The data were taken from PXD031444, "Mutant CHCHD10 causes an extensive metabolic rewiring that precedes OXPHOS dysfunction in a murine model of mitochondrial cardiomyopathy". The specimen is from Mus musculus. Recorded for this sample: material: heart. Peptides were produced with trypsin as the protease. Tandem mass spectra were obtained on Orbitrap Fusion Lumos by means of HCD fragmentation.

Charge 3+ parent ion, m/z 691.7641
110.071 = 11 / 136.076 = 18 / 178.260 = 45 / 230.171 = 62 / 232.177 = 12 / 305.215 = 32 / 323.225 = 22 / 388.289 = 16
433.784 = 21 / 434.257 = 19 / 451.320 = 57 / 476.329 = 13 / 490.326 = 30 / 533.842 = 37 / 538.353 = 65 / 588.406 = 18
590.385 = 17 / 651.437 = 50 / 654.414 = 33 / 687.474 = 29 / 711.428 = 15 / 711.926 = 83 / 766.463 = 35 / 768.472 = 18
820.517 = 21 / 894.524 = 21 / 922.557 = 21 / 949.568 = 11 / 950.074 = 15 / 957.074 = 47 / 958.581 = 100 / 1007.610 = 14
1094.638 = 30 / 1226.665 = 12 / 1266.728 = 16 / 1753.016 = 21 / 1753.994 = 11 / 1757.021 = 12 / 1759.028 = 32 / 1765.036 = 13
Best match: [+304.2071]-EK[+304.2071]ISLQDLSK[+304.2071] (confidence 99%)
Mods: a TMTpro tag on the N-terminus, a TMTpro tag on K2 and a TMTpro tag on K10
Elemental formula: C74[13C]21H164N16[15N]6O27
Monoisotopic mass: 2072.2663 Da
Share of listed intensity explained: 50%
Bonds covered: 9 of 9
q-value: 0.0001
Species: Mus musculus
Assignments:
305.215 intact tag
433.784 b2++
434.257 b1
451.320 y1
490.326 b3++
533.842 b4++
538.353 y2
590.385 b5++
651.437 y3
654.414 b6++
711.926 b7++
766.463 y4
768.472 b8++
820.517 y9++
894.524 y5
1007.610 y6
1094.638 y7